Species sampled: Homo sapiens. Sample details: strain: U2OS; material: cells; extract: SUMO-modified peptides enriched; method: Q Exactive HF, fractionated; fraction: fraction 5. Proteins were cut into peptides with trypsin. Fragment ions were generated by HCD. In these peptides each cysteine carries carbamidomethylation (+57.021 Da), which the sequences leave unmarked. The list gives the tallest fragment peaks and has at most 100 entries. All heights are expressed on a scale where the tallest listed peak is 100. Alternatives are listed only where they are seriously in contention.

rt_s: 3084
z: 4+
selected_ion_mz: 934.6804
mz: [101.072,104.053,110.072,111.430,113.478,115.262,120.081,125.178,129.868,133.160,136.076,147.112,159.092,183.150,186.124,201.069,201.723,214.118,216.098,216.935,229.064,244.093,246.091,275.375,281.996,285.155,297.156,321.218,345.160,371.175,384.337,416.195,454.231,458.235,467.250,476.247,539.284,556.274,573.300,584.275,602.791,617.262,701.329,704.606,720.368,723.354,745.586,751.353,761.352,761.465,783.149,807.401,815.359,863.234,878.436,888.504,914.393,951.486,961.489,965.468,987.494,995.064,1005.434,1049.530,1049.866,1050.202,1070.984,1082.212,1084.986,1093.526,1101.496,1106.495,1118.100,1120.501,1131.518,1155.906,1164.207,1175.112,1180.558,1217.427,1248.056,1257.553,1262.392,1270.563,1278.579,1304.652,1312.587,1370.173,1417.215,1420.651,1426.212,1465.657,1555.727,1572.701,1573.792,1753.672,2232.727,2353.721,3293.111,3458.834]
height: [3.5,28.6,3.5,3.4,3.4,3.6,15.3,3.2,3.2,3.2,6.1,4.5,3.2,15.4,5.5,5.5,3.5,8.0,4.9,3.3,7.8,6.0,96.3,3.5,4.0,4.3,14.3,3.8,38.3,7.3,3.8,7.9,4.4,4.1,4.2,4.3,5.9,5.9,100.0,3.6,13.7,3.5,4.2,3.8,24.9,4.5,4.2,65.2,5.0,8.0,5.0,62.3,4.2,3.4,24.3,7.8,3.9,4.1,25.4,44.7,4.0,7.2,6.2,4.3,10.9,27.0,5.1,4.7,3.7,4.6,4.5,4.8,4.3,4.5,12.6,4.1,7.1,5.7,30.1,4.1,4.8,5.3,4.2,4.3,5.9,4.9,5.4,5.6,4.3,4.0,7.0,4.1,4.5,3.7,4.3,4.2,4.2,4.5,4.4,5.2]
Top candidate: MNVAGDLFQN[Deamidated]GEFATHHSPDSWISQSASFPSNQK
Conf.: 0.50
Not ruled out: MNVAGDLFQNGEFATHHSPDSWISQSASFPSNQK as its M+1 isotope (prob. 0.30); MNVAGDLFQ[Deamidated]NGEFATHHSPDSWISQSASFPSNQK (prob. 0.05)
From protein: Zinc finger MYM-type protein 5 (ZMYM5, Q9UJ78)
Observed mass: 3734.692 Da
Annotation (best match): 101.072: imm. Q, 104.053: imm. M, 110.072: imm. H, 120.081: imm. F, 147.112: y1, 159.092: imm. W, 186.124: internal NV-CO, 214.118: internal NV, 216.098: internal SQ, 229.064: b2-NH3, 244.093: internal QN[Deamidated], 246.091: b2, 285.155: internal NVA, 345.160: b3, 416.195: b4, 458.235: y4-H2O, 476.247: y4, 556.274: y5-NH3, 573.300: y5, 701.329: b7, 720.368: y6, 807.401: y7, 878.436: y8, 965.468: y9, 1093.526: y10, 1164.207: y32(3+), 1180.558: y11